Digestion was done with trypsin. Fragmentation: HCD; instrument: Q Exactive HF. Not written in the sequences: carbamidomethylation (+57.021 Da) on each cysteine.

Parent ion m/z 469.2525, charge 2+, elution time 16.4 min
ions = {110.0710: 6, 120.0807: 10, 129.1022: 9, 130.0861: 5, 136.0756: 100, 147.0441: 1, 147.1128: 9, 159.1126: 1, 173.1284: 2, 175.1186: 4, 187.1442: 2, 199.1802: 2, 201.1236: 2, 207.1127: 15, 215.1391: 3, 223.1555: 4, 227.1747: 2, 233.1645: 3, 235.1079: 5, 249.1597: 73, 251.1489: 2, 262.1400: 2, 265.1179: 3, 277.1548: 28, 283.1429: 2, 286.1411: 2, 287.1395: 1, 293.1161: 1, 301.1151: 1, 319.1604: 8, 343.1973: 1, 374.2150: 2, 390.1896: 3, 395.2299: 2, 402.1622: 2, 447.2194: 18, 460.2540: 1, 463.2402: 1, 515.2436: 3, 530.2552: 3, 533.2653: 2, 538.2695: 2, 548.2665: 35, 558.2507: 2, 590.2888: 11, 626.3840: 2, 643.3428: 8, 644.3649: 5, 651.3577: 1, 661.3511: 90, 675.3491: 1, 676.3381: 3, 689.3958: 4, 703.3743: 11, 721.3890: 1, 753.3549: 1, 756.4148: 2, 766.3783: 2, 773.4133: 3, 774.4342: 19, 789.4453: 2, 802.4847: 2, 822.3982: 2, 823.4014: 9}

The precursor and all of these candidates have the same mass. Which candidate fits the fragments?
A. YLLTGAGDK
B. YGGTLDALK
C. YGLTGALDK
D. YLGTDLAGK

A = YLLTGAGDK. In terms of matched b and y ions, the counts are 8 for A, 2 for B, 3 for C and 4 for D.

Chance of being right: 99%
Fragment assignments: 129.1022 y1-H2O, 130.0861 y1-NH3, 136.0756 immonium Y, 147.1128 y1, 187.1442 internal LT-CO, 199.1802 internal LL-CO, 215.1391 internal LT, 227.1747 internal LL, 249.1597 a2, 262.1400 y2, 277.1548 b2, 301.1151 internal GAGD, 319.1604 y3, 343.1973 internal LTGA, 447.2194 y5, 530.2552 y6-H2O, 548.2665 y6, 643.3428 y7-H2O, 661.3511 y7, 774.4342 y8